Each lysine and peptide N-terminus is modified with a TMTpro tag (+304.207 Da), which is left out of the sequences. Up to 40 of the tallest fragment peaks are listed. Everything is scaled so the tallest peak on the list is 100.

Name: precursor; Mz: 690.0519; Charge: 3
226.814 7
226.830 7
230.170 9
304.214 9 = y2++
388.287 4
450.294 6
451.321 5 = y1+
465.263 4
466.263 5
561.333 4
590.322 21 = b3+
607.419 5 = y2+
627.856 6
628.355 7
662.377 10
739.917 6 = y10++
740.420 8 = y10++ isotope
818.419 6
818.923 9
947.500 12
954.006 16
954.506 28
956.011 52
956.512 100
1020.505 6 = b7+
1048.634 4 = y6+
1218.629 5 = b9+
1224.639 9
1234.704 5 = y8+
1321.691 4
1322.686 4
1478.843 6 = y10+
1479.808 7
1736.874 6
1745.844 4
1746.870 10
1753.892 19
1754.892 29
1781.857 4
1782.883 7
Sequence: GNNPFGEVVQDRK
How sure: high, 99%
Modified residues: only the fixed ones
Molecular formula: C78[13C]14H148N22[15N]4O27
Monoisotopic mass: 2067.1358 Da
Error: -0.9 ppm
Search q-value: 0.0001
From protein: Putative secreted nuclease (Bd3507, Q6MHN3)
Position in protein: 181-193
Species: Bdellovibrio bacteriovorus
Order not fixed by the main ion series: G1-N3, P4-F5, G6-E7, Q10-D11

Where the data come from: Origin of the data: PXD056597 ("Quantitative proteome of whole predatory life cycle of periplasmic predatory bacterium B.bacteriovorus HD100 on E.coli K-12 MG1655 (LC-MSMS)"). Origin (species): Bdellovibrio bacteriovorus HD100. Sample conditions: strain: HD100 and K-12 MG1655; material: cell pellet; genotype: wild type; medium: Ca/HEPES buffer. Digestion of the proteins employed trypsin. These spectra were measured on Orbitrap Fusion Lumos.